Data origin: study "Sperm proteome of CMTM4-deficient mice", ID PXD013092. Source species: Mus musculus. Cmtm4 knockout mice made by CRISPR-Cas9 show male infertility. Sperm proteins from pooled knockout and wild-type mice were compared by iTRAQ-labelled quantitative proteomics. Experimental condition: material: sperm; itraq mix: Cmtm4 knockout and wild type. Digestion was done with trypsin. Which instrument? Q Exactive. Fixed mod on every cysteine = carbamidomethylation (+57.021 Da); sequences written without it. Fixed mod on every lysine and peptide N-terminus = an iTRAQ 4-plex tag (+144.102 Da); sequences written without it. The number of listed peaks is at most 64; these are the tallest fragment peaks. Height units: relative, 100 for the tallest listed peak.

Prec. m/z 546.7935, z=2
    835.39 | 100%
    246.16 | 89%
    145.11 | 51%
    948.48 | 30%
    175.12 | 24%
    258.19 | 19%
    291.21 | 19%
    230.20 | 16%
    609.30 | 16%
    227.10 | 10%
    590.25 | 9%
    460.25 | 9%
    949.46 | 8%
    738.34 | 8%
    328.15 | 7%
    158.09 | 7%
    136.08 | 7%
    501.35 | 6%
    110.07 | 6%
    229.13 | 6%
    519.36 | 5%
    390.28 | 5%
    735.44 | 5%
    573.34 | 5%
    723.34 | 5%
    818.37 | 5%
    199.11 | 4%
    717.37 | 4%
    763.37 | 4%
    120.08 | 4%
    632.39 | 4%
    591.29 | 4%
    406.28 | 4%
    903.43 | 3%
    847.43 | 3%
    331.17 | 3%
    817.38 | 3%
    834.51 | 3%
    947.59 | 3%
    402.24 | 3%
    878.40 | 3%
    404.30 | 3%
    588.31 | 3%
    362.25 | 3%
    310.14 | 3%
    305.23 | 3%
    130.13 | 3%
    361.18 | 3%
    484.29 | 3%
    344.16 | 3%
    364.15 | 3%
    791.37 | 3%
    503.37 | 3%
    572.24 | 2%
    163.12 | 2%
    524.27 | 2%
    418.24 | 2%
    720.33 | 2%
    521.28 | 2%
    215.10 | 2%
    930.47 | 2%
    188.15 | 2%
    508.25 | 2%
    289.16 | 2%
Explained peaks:
175.12: y1 +R
246.16: y2 +A
361.18: y3 +D
508.25: y4 +F
609.30: y5 +T
738.34: y6 +E
835.39: y7 +P
258.19: b1 +L
484.29: b3 +PE
847.43: b6 +TFD
158.09: y1-NH3
229.13: y2-NH3
344.16: y3-NH3
720.33: y6-H2O
817.38: y7-H2O
818.37: y7-NH3
230.20: a1
199.11: internal-PE-CO
227.10: internal-PE
310.14: internal-PET-H2O
328.15: internal-PET
364.15: internal-TFD
590.25: internal-PETFD
120.08: immonium F
145.11: intact tag
Proposed peptides: {"LPETFDAR": "99%"}
Mods: only the fixed ones
Calculated monoisotopic mass: 1091.5733 Da
Matched intensity: 68%
Bonds covered: 7 of 7
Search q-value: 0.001
Cleavage: one end was not made by the enzyme